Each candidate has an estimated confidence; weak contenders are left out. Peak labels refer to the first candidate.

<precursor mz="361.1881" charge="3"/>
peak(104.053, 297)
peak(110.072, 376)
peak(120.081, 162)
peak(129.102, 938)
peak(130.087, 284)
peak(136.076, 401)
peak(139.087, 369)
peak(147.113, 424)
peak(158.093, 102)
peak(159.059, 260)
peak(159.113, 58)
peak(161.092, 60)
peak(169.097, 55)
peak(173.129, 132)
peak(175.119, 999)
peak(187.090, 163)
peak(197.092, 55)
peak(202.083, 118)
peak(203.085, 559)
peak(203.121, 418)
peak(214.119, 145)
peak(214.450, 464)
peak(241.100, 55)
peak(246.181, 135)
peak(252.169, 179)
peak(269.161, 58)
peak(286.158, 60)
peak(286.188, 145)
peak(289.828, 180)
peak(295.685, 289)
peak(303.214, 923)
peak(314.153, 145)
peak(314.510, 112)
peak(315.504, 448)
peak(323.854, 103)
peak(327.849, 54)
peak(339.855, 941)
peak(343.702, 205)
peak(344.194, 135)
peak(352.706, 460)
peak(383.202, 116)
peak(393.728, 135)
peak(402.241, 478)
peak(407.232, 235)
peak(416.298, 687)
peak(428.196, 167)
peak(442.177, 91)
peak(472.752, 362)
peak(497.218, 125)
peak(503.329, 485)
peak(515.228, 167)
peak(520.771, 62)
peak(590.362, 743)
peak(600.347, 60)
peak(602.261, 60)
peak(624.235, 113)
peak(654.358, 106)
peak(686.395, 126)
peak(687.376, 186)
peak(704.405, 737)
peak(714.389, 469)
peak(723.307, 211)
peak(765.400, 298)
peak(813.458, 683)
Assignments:
  104.053 imm M
  158.093 y1-NH3
  175.119 y1
  252.169 y4++
  286.188 y2-NH3
  295.685 y5++
  303.214 y2
  314.153 b3-CH4SO
  339.855 precursor-CH4SO+++
  343.702 y6-H2O++
  344.194 y6-NH3++
  352.706 y6++
  393.728 y7-NH3++
  402.241 y7++
  416.298 y3
  428.196 b4-CH4SO
  503.329 y4
  515.228 b5-CH4SO
  590.362 y5
  602.261 b6-CH4SO
  686.395 y6-H2O
  687.376 y6-NH3
  704.405 y6
Match: M[Oxidation]MVNSSIKR
ID confidence: 85%
Lower-ranked matches: MM[Oxidation]VNSSIKR [15%]
The site of the modification is ambiguous.
Modifications: oxidation on M1; Molecular formula: C43H80N14O14S2; Backbone bonds with an ion: 7 of 8; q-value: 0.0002; Observed mass: 1080.542 Da; Order taken from the database: M1-M2

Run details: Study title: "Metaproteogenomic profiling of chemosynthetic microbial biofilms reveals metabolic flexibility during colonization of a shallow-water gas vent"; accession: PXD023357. Sample details: organism: microbial mat metagenome (Epsilon- and Gammaproteobacteria); material: filamentous microbial biofilm; setting: shallow-water marine gas vent, about 3 m depth; extract: total protein, Laemmli buffer and urea, in-gel trypsin digest; method: label-free nanoLC-MS/MS, C18, Q Exactive HF, data-dependent acquisition. For digestion, trypsin was used.